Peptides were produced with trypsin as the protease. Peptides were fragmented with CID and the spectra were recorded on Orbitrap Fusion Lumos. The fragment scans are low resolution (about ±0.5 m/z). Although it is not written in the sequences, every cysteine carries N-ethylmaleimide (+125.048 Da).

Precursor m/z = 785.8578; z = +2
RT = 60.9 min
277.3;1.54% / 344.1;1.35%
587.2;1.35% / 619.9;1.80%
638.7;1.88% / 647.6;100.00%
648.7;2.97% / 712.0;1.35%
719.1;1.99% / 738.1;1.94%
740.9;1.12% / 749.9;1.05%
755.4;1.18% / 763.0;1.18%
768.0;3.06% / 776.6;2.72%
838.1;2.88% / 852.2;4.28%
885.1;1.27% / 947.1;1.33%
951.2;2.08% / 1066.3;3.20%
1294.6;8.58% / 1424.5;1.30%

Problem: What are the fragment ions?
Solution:
852.2,y7
951.2,y8 +V
1066.3,y9 +D
1294.6,y11 +PM
647.6,y11 2+
719.1,b6
776.6,parent-H2O 2+

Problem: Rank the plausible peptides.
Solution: FEPMDVNGEEIYK, near certain, 99%

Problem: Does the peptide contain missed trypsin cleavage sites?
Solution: None were missed.

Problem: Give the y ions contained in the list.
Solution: y7, y8, y9 and y11.